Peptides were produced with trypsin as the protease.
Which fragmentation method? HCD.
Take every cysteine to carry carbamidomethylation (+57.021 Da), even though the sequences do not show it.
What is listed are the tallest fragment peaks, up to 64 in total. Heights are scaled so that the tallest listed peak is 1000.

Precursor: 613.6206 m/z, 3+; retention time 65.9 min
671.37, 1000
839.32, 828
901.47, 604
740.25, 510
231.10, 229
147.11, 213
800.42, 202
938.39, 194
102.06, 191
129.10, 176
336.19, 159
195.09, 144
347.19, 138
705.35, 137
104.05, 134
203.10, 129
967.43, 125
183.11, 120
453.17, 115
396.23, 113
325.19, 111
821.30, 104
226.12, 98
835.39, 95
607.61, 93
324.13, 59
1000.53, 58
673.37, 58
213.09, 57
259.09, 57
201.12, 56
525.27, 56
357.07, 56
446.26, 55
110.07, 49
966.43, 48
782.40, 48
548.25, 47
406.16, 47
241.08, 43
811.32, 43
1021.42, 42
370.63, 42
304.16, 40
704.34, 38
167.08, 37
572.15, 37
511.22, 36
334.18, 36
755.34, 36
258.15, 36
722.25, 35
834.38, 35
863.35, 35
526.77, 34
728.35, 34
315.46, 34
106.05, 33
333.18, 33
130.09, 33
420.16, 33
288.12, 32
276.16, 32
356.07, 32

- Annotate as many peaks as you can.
  147.11	y1
276.16	y2
347.19	y3
446.26	y4
671.37	y6
336.19	y6^2+
800.42	y7
901.47	y8
1000.53	y9
195.09	b2
324.13	b3
453.17	b4
740.25	b7
370.63	b7^2+
839.32	b8
420.16	b8^2+
938.39	b9
129.10	y1-H2O
130.09	y1-NH3
258.15	y2-H2O
782.40	y7-H2O
722.25	b7-H2O
821.30	b8-H2O
1021.42	b10-H2O
511.22	b10-H2O^2+
811.32	a8
607.61	precursor-H2O^3+
183.11	int. VT-H2O
201.12	int. VT
203.10	int. TE-CO
213.09	int. TE-H2O
226.12	int. PQ
231.10	int. TE
241.08	int. EE-H2O
259.09	int. EE
325.19	int. PQV
396.23	int. PQVA
525.27	int. PQVAE
102.06	immonium E
110.07	immonium H

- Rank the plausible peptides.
  GHEEN[Deamidated]GDVVTEPQVAEK, probability 99%

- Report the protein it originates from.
  ATP-binding cassette sub-family F member 2 (ABCF2, Q9UG63), residues 26 to 42.

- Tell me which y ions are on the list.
  y1, y2, y3, y4, y6, y7, y8 and y9.

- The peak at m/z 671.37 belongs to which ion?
  m/z 671.37 is due to y6, that is, the last 6 residues (PQVAEK), charge 1+.